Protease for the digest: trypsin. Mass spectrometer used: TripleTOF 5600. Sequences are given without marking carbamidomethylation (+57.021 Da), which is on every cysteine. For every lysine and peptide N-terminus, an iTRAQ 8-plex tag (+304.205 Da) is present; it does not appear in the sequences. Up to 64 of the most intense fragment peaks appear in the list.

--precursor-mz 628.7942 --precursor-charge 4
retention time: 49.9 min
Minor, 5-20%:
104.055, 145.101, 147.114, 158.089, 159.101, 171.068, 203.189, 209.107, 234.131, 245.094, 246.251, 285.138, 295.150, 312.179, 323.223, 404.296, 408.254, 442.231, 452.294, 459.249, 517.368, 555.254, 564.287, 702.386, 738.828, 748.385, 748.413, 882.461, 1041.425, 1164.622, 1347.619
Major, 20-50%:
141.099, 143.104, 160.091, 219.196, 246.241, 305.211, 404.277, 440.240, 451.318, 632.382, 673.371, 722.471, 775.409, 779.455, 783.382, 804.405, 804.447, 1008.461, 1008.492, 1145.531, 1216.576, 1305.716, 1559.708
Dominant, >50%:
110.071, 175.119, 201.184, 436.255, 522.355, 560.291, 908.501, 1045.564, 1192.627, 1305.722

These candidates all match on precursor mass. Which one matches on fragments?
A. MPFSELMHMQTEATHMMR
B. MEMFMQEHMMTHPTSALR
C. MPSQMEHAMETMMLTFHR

C: MPSQMEHAMETMMLTFHR.

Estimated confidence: confident, 99%
Explained peaks:
104.055,imm(M)
110.071,imm(H)
175.119,y(1)
295.150,y(2)-NH3
305.211,whole tag
312.179,y(2)
408.254,a(1)
436.255,b(1)
459.249,y(3)
560.291,y(4)
673.371,y(5)
738.828,b(10)++
748.385,b(4)
804.405,y(6)
1008.492,b(6)
1145.531,b(7)
1216.576,b(8)
1347.619,b(9)
1559.708,b(11)-H2O
Probably mixed in: VLDFEHFLPM(+15.99)LQTVAK (4+, m/z 628.86): y(1) 451.318, b(2) 517.368, y(2) 522.355, y(4) 722.471, b(4) 779.455, b(5) 908.501, b(6) 1045.564, b(7) 1192.627, b(8) 1305.716